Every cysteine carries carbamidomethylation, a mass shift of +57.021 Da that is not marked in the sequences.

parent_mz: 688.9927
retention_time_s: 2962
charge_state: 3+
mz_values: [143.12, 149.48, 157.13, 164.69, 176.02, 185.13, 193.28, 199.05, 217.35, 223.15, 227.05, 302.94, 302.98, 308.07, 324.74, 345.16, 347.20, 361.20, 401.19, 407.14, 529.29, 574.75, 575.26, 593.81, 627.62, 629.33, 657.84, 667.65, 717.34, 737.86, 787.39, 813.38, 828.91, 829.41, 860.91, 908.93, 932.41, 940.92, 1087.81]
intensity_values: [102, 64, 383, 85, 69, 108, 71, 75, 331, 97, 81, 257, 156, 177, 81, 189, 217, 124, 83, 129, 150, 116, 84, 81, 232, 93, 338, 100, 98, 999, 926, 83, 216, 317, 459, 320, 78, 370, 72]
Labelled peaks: [(347.20, "y3"), (717.34, "y7"), (529.29, "y10²⁺"), (593.81, "y11²⁺"), (629.33, "y12²⁺"), (657.84, "y13²⁺"), (737.86, "y14²⁺"), (787.39, "y15²⁺"), (860.91, "y16²⁺"), (940.92, "y17²⁺"), (627.62, "y17³⁺"), (185.13, "b2"), (345.16, "b3"), (828.91, "y16-CH4SO²⁺"), (932.41, "y17-NH3²⁺"), (157.13, "a2"), (308.07, "int. CM(ox)"), (407.14, "int. CM(ox)V"), (829.41, "y16-CH4SO²⁺ M+1")]
Best hit: ALCM(ox)VCGAEIRAPSADTAR (very strong)
Modifications: oxidation on M4
Calculated mass: 2063.9551 Da
Precursor error: +0.6 ppm
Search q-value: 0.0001
From protein: Spindlin interactor and repressor of chromatin-binding protein (SPINDOC, Q9BUA3)
Location: 89-107
Protein's organism: Homo sapiens
Order not shown by the fragments: A1-L2, I10-A12, P13-D16, T17-R19

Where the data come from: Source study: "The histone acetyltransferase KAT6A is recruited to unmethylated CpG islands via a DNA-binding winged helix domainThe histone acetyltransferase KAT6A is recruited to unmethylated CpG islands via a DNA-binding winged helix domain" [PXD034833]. The sample is from Homo sapiens. Conditions of this sample: strain: HEK293; material: cells; extract: FLAG immunoprecipitation. The protease used was trypsin. MS/MS on Q Exactive HF, fragmentation by HCD.